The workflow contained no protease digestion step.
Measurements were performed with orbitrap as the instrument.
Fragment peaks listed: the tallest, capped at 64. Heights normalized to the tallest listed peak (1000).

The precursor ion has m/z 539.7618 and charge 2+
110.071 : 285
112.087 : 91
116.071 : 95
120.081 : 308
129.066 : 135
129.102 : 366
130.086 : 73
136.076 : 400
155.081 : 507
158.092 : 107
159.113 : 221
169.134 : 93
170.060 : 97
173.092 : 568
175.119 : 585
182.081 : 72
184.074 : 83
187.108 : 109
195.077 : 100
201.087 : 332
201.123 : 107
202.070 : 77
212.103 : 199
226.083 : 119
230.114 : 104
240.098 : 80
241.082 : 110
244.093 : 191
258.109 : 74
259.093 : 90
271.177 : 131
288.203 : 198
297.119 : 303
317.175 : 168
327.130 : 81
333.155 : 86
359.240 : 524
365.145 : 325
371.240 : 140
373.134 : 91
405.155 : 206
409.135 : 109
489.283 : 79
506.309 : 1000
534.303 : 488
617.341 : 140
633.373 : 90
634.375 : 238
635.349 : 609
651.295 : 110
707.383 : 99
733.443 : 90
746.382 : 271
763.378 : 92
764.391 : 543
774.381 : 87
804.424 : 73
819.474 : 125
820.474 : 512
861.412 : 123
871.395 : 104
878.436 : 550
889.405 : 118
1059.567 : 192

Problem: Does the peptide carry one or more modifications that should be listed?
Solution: No reportable modification.

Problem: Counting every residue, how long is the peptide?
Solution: 9 amino acid residues.

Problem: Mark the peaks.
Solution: y1 +R (175.12), y2 +L (288.20), y3 +A (359.24), y4 +F (506.31), y5 +E (635.35), y6 +E (764.39), y7 +N (878.44), b2 +EA (201.09), y1-NH3 (158.09), y2-NH3 (271.18), y4-NH3 (489.28), y5-H2O (617.34), y6-H2O (746.38), y7-NH3 (861.41), b3-H2O (297.12), a2 (173.09), int. NE-H2O (226.08), int. EE-H2O (241.08), int. NE (244.09), int. EE (259.09), int. NEE (373.13), imm. R-NH3 (112.09), imm. F (120.08)

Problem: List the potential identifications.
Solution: EANEEFALR
Estimated confidence: confident

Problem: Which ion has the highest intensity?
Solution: Peak m/z 506.309 -> y4: the last 4 residues (FALR), charge 1+.